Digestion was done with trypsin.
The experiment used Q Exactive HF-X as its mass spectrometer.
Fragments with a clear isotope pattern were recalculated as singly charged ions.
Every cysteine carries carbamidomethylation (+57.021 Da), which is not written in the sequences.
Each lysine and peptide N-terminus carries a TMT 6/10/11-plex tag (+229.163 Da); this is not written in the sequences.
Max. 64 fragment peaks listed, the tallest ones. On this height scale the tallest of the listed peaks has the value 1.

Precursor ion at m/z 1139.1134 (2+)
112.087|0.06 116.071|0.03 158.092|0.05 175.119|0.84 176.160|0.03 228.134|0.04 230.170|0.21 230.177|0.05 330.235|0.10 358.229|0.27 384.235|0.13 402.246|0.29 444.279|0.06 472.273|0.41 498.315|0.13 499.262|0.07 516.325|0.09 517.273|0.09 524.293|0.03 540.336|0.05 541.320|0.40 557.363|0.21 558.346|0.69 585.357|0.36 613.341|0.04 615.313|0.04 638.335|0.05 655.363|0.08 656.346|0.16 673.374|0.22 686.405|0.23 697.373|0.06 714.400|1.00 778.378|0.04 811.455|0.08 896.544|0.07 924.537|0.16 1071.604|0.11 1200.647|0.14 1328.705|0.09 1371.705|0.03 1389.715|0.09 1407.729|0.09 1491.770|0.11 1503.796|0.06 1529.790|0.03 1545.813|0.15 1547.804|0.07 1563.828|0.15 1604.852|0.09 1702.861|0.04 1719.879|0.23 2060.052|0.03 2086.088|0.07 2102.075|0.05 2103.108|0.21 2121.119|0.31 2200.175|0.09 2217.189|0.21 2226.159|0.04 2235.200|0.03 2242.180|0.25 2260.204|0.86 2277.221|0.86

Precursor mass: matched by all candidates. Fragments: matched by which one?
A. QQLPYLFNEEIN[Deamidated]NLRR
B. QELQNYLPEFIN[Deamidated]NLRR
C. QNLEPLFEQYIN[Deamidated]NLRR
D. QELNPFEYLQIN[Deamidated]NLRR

Option C: QNLEPLFEQYIN[Deamidated]NLRR. b and y ions matched in the spectrum: 8 for A, 8 for B, 17 for C and 11 for D.

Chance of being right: 99%
Fragment assignments: 112.087 [imm(R-NH3)] | 158.092 [y1-NH3] | 175.119 [y1] | 228.134 [internal-NL] | 230.170 [whole tag] | 330.235 [a1] | 358.229 [b1] | 384.235 [internal-NLR] | 444.279 [a2] | 472.273 [b2] | 499.262 [internal-N[Deamidated]NLR] | 540.336 [y4-H2O] | 541.320 [y4-NH3] | 557.363 [a3] | 558.346 [y4] | 585.357 [b3] | 615.313 [internal-PLFEQ] | 656.346 [y5-NH3] | 673.374 [y5] | 686.405 [a4] | 697.373 [b4-NH3] | 714.400 [b4] | 778.378 [internal-PLFEQY] | 811.455 [b5] | 896.544 [a6] | 924.537 [b6] | 1071.604 [b7] | 1200.647 [b8] | 1328.705 [b9] | 1491.770 [b10] | 1545.813 [y12-H2O] | 1563.828 [y12] | 1604.852 [b11] | 1702.861 [b12-NH3] | 1719.879 [b12] | 2086.088 [b15-NH3] | 2103.108 [b15] | 2277.221 [precursor]